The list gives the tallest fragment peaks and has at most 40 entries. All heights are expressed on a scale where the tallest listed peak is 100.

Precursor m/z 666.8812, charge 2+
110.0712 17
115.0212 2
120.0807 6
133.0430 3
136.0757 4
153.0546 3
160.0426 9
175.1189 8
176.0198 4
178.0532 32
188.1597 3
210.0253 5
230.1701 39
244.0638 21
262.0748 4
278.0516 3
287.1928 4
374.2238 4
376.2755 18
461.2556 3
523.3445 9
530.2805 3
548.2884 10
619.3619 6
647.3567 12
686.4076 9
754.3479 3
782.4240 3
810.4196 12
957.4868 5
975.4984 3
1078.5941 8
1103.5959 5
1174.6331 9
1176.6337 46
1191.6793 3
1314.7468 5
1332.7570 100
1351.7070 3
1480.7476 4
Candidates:
  (tmt)-GSSSVYFK(tmt) (almost certain)
Mods: a TMT 6/10/11-plex tag on the N-terminus and a TMT 6/10/11-plex tag on K8 | Theoretical neutral mass: 1331.7491 Da | Precursor error: -0.9 ppm | Intensity explained: 55% | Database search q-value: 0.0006 | Protein match: Protein DOP1B (DOP1B, Q9Y3R5) | Location: 1656-1663
Peak identities:
110.0712 17 ?
115.0212 2 ?
120.0807 6 imm F
133.0430 3 ?
136.0757 4 imm Y
153.0546 3 ?
160.0426 9 ?
175.1189 8 ?
176.0198 4 ?
178.0532 32 ?
188.1597 3 ?
210.0253 5 ?
230.1701 39 whole tag
244.0638 21 ?
262.0748 4 ?
278.0516 3 ?
287.1928 4 b1
374.2238 4 b2
376.2755 18 y1
461.2556 3 b3
523.3445 9 y2
530.2805 3 b4-H2O
548.2884 10 b4
619.3619 6 a5
647.3567 12 b5
686.4076 9 y3
754.3479 3 ?
782.4240 3 a6
810.4196 12 b6
957.4868 5 b7
975.4984 3 ?
1078.5941 8 ?
1103.5959 5 ?
1174.6331 9 ?
1176.6337 46 ?
1191.6793 3 ?
1314.7468 5 ?
1332.7570 100 precursor
1351.7070 3 ?
1480.7476 4 ?

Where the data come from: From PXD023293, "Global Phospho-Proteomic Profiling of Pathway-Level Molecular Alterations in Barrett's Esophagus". Taxonomy: Homo sapiens. Sample details: material: esophageal biopsy; multiplexed: Barrett's esophagus, paired adjacent normal and non-Barrett's control biopsies. The proteins underwent trypsin digestion. Data acquired on Q Exactive HF-X. Multiply charged fragments may be listed at their singly charged m/z, since the data were charge-deconvoluted.